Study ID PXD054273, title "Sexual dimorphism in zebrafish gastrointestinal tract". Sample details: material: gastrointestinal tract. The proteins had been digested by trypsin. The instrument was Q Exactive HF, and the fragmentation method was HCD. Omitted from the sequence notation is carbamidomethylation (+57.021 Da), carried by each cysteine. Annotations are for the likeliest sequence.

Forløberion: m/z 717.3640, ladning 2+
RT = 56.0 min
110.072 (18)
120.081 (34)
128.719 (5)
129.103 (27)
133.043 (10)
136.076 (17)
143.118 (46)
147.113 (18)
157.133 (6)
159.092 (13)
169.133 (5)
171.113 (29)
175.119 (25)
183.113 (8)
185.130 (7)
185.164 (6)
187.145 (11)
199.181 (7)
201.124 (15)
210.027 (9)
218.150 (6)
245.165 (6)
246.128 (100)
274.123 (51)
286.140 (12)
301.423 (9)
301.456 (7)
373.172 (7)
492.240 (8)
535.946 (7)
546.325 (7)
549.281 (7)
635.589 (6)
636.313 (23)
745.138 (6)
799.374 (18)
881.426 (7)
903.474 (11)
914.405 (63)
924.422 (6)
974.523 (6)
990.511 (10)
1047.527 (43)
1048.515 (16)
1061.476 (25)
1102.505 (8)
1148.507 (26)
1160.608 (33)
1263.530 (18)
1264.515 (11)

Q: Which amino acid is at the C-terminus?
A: Lysine (K)

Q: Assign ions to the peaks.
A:
147.113  y1 +K
218.150  y2 +A
546.325  y6
903.474  y9 +GNW
990.511  y10 +S
1047.527  y11 +G
1160.608  y12 +I
274.123  b2 +CI
129.103  y1-H2O
201.124  y2-NH3
133.043  a1
246.128  a2
159.092  imm. W

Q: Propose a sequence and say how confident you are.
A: CIIGSGNWGSAIAK (almost certain)

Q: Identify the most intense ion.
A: The peak at m/z 246.128 is assigned to a2, which represents the first 2 residues (CI), charge 1+, minus CO.

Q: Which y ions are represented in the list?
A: y1, y2, y6, y9, y10, y11 and y12.